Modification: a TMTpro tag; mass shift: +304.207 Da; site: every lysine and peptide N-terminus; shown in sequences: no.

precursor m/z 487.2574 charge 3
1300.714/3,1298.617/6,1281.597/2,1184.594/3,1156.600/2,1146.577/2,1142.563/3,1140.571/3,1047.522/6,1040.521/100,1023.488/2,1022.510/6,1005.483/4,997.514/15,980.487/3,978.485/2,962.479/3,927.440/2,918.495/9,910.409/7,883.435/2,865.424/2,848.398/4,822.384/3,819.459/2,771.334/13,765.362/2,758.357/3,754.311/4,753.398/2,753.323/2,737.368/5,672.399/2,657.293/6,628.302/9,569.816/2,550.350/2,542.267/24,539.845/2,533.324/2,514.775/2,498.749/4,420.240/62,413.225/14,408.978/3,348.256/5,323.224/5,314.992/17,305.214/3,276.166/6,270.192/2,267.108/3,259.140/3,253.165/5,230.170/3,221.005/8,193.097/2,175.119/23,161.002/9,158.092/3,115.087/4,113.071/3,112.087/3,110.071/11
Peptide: DLRNDEHTR
Confidence in the match: 0.99
Matched intensity: 67%; Bonds covered: 8 of 8; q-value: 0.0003; Order not fixed by the main ion series: none
Identified fragments: H immonium (110.07); R-NH3 immonium (112.09); y1-NH3 (158.09); y1 (175.12); y2-NH3 (259.14); EH internal (267.11); LR internal (270.19); y2 (276.17); cleaved tag (305.21); y3 (413.23); b1 (420.24); b2 (533.32); y4 (542.27); y5 (657.29); b3-NH3 (672.40); y6-H2O (753.32); y6-NH3 (754.31); y6 (771.33); y7-NH3 (910.41); b5 (918.50); y7 (927.44); y8-H2O (1022.51); y8-NH3 (1023.49); y8 (1040.52); a7 (1156.60); b7 (1184.59)

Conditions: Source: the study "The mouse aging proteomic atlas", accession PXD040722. Sample species: Mus musculus. Sample conditions: strain: C57BL/6J; genotype: wild type; mixed in run: ages 6, 15, 24 and 30 months. Enzymatic digestion was performed using trypsin. These spectra were measured on Orbitrap Fusion Lumos.